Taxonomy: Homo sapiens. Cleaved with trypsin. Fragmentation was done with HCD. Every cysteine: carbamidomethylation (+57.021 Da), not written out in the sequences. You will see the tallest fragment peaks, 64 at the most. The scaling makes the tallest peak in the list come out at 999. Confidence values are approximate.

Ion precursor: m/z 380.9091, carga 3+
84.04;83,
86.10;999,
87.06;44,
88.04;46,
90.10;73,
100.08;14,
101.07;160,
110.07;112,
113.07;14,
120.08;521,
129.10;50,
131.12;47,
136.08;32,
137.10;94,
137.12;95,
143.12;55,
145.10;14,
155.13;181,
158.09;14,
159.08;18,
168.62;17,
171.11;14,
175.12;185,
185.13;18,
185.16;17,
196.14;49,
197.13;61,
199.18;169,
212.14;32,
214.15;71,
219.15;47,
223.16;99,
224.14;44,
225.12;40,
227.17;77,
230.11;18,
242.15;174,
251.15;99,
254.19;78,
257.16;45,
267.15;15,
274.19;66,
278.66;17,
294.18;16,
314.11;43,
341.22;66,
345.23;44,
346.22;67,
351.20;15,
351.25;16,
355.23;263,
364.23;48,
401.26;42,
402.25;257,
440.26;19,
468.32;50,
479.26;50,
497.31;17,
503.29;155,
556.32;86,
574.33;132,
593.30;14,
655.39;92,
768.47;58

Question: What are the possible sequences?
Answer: ILQLVATGAVR 99%

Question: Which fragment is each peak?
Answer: 84.04 is immonium Q-NH3, 86.10 is immonium L/I, 101.07 is immonium Q, 143.12 is int. VA-CO, 158.09 is y1-NH3, 159.08 is int. TG, 171.11 is int. VA, 175.12 is y1, 199.18 is a2, 214.15 is int. LQ-CO, 227.17 is b2, 230.11 is int. ATG, 242.15 is int. LQ, 257.16 is y2-NH3, 274.19 is y2, 278.66 is y6-H2O²⁺, 341.22 is int. QLV, 345.23 is y3, 355.23 is b3, 402.25 is y4, 468.32 is b4, 503.29 is y5, 556.32 is y6-H2O, 574.33 is y6, 655.39 is y7-H2O, 768.47 is y8-H2O

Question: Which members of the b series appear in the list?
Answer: b2, b3 and b4.